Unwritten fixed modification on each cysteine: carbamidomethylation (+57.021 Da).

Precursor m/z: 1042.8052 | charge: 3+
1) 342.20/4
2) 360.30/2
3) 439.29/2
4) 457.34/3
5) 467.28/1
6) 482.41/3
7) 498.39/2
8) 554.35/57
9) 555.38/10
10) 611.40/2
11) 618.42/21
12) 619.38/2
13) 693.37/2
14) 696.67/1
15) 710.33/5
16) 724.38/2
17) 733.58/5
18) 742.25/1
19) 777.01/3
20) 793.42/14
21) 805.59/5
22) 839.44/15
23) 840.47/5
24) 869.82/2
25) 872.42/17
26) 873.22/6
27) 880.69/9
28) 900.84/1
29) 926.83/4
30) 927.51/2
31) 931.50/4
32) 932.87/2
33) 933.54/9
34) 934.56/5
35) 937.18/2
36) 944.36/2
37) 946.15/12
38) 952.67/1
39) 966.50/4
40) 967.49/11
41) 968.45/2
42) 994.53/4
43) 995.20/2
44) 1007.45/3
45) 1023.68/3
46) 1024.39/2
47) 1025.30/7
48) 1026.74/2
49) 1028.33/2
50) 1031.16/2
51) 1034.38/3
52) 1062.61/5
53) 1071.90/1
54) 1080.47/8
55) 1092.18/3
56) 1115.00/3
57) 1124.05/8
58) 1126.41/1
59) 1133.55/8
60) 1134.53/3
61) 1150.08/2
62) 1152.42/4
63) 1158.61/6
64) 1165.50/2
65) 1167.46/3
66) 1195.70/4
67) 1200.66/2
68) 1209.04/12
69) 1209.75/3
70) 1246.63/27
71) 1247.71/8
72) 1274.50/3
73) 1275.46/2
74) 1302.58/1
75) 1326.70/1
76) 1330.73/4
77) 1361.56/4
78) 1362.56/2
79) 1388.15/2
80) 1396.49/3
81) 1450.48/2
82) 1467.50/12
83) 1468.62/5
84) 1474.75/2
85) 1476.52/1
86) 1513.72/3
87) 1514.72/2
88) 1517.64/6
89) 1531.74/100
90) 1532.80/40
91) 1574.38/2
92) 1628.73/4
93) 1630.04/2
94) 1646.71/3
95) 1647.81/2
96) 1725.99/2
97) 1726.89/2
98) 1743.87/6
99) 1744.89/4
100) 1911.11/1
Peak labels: y6 at 793.42 | y7 +S at 880.69 | y8 +S at 967.49 | y9 +I at 1080.47 | y10 +D at 1195.70 | y13^2 +PEM at 777.01 | y14^2 +G at 805.59 | y19^2 at 1092.18 | y21^2 +SF at 1209.04 | y23^2 +GW at 1330.73 | b7 at 710.33 | b12 at 1274.50 | b14 +NE at 1517.64 | b18^2 at 966.50 | b21^2 +DIS at 1124.05 | y9-18 at 1062.61 | b21-18^2 at 1115.00 | b22-18^2 at 1158.61 | b27-18^2 at 1467.50 | a5 at 439.29 | a12 at 1246.63 | y8 isotope at 968.45 | b12 isotope at 1275.46
Proposed sequence: APNAIGWSFTTQNEGPEMDISSPDFVCR (probable)
Formula: C135H200N36O46S2
Calculated mass: 3125.3859 Da
Precursor error: +2.5 ppm
Backbone bonds with an ion: 11 of 27
Precursor neutral mass: 3125.394 Da
Order taken from the database: A1-I5, G6-W7, S8-F9, T10-Q12, N13-E14, P16-M18, P23-R28

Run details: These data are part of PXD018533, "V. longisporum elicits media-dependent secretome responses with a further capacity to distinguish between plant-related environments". The sample analysed here came from Verticillium longisporum. enzyme=trypsin. Measured on LTQ Orbitrap Velos (CID). Fragments were measured at unit resolution, so match them within 0.5 m/z.